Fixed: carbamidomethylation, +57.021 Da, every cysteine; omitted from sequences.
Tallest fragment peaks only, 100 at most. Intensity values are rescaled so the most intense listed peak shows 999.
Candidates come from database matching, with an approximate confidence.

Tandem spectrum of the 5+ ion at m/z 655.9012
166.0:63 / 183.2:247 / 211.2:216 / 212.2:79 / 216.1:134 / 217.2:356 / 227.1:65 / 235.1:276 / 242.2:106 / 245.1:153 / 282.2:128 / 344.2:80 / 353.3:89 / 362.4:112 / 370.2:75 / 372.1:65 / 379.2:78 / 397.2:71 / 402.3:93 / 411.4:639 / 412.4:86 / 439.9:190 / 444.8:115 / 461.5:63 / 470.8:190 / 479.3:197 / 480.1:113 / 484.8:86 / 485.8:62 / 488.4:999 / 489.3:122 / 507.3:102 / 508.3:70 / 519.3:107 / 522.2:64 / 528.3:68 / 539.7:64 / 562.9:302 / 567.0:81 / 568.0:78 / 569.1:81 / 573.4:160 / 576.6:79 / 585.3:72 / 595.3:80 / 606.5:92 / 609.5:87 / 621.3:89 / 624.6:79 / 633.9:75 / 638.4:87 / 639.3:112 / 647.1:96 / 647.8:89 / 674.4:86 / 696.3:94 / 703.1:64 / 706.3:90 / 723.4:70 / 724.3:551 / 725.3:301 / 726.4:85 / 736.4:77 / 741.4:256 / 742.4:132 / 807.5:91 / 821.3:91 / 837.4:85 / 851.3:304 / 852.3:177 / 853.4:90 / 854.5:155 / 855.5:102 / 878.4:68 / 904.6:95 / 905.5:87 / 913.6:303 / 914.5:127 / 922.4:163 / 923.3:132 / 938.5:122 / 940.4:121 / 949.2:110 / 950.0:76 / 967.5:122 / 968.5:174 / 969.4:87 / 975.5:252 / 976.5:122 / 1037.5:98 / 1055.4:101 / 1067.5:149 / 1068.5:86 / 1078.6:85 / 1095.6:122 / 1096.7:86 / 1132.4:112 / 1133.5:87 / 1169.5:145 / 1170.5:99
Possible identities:
- PER(+10)DSEPFSNPLAPDGHDVDDPHSFHQSK(+8) | near certain, 99%
Monoisotopic mass: 3274.4671 Da; Precursor mass error: +0.8 ppm; Matched intensity: 44%; Protein: Protein Red (IK, Q13123); Protein positions: 2-30; Protein's organism: Homo sapiens; Observed mass: 3274.470 Da
Peak annotations: 227.1 (b2), 242.2 (y2), 370.2 (y3), 411.4 (b7^2), 439.9 (y7^2), 484.8 (b8^2), 488.4 (y8^2), 507.3 (y4), 528.3 (b9^2), 585.3 (b10^2), 595.3 (b5), 633.9 (b11^2), 696.3 (a6), 706.3 (b6-H2O), 723.4 (y6-H2O), 724.3 (b6), 725.3 (b6 isotope), 741.4 (y6), 742.4 (y6 isotope), 807.5 (y14^2), 821.3 (b7), 851.3 (y23^3 or b16-H2O^2), 878.4 (y7), 913.6 (y16^2), 949.2 (y17^2), 968.5 (b8), 969.4 (b8 isotope), 975.5 (y8), 976.5 (y8 isotope), 1037.5 (b9-H2O), 1055.4 (b9), 1169.5 (b10), 1170.5 (b10 isotope)

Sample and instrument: Sample origin: Homo sapiens. The measurements were made on Orbitrap Fusion. Fragments were measured at unit resolution, so match them within 0.5 m/z.